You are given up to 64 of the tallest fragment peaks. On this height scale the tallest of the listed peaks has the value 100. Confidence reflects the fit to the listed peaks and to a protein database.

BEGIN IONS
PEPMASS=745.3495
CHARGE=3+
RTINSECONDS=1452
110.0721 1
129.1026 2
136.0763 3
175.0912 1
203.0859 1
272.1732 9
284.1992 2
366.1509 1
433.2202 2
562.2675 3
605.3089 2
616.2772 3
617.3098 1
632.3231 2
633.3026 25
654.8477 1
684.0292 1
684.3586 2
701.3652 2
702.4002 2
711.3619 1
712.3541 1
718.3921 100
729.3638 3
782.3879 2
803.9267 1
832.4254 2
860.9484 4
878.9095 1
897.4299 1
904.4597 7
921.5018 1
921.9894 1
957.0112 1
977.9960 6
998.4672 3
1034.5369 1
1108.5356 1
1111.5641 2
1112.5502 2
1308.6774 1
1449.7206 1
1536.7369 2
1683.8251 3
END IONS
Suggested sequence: AMYIM(+15.99)GEDPVLTDADANHVR
ID confidence: fairly confident, 90%
Could also be: -
Elemental formula: C94H148N26O33S2
Monoisotopic mass: 2233.0144 Da
Matched intensity: 7%
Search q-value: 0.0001
Precursor neutral mass: 2233.027 Da
Stretches of unproven order: A1-M2, I4-V10, D15-R20
Peak annotations:
- immonium Y, 136.08
- y_9+, 998.47
- y_10+, 1111.56
- y_7+, 782.39
- y_8+, 897.43
- b_3+, 366.15
- a_2+, 175.09
- y_6+, 711.36
- b_2+, 203.09
- immonium H, 110.07

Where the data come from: The sample was prepared from Acididesulfobacillus acetoxydans. Acididesulfobacillus acetoxydans, an acidophilic sulfate reducer, was grown with nitrate or sulfate as electron acceptor to find enzymes of dissimilatory nitrate reduction to ammonium. Comparative proteomics of four biological replicates per condition was performed. Recorded for this sample: strain: DSM 29876; material: cells; medium: anoxic basal medium with glycerol and yeast extract; time: mid-exponential phase; treatment: sulfate as electron acceptor (20 mM sulfate). The peptides come from proteins digested with trypsin. These are HCD spectra acquired on Orbitrap Exploris 480.